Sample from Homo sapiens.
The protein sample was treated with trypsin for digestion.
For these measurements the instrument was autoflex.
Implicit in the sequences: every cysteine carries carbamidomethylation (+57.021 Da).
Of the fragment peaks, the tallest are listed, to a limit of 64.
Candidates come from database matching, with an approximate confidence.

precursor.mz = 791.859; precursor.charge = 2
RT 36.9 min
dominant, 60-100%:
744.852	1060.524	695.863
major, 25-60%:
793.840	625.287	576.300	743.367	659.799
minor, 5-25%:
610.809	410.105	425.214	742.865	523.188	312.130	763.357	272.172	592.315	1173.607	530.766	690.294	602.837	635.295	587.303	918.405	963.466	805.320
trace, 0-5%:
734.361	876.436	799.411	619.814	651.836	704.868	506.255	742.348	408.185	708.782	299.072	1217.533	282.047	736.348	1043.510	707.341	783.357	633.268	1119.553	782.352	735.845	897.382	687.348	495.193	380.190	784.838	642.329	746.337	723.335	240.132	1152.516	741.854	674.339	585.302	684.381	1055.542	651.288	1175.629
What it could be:
  S(ph)GGQLPSLQEETTR	0.99
Chemical formula: C61H104N19O28P
Calculated mass: 1581.7036 Da
Share of listed intensity explained: 34%
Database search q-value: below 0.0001
Protein: Protein FAM171A1 (FAM171A1, Q5VUB5)
Species: Homo sapiens
Precursor neutral mass: 1581.703 Da
Order not fixed by the main ion series: S1-G3, E11-R14
Peak identities:
y(4)	506.26
y(5)	635.30
y(6)	763.36
y(7)	876.44
y(8)	963.47
y(9)	1060.52
y(9)++	530.77
y(10)	1173.61
y(10)++	587.30
b(3)	282.05
b(4)	410.11
b(5)	523.19
y(11)-H2O++	642.33
b(4)-H3PO4	312.13
b(5)-H3PO4	425.21
a(5)	495.19
precursor-H3PO4++	742.87
precursor-H3PO4++ isotope	743.37